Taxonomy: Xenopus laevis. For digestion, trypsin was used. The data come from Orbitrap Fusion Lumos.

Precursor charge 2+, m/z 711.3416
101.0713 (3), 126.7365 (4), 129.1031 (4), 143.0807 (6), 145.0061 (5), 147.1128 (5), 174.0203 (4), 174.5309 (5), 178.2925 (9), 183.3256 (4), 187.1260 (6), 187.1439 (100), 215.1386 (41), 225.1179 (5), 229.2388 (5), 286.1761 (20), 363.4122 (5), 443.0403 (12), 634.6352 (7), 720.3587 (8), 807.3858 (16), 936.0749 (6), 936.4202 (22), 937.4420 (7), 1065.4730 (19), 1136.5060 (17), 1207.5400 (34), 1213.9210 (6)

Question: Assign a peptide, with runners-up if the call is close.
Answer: TIAAEESNGTSDVK
Match confidence: high

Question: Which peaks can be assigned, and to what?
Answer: y1 at 147.11 | y7 at 720.36 | y8 at 807.39 | y9 at 936.42 | y10 at 1065.47 | y11 at 1136.51 | y12 at 1207.54 | b2 at 215.14 | b3 at 286.18 | y1-H2O at 129.10 | a2 at 187.14 | int(AA) at 143.08

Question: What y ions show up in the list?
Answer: y1, y7, y8, y9, y10, y11 and y12.